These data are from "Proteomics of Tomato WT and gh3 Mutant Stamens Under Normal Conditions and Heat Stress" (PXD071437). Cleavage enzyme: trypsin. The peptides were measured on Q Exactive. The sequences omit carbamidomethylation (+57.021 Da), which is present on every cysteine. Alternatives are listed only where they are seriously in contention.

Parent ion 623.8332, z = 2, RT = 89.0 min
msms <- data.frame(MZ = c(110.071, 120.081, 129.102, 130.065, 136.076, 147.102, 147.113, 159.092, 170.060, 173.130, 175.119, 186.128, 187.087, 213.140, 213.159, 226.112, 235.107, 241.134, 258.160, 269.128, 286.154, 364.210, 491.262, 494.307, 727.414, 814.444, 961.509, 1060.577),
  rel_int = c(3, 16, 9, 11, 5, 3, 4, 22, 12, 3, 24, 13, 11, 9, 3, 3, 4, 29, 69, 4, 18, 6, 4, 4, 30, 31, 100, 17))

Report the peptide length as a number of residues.
10 residues.

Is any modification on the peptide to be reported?
Negative.

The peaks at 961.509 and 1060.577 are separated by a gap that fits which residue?
Here the gap is 99.068, a match for valine (V) with its residue mass of 99.068.

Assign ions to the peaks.
175.12 [y_1], 727.41 [y_6], 364.21 [y_6^2], 814.44 [y_7], 961.51 [y_8], 1060.58 [y_9], 286.15 [b_2], 258.16 [a_2], 235.11 [int FS], 120.08 [imm(F)], 159.09 [imm(W)]

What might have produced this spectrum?
WVFSPLNLDR
P(correct): 0.99
Next best: nothing close

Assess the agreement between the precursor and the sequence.
+1.0 ppm, based on a calculated m/z of 623.8326.

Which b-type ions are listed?
b2.

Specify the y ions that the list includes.
y1, y6, y7, y8 and y9.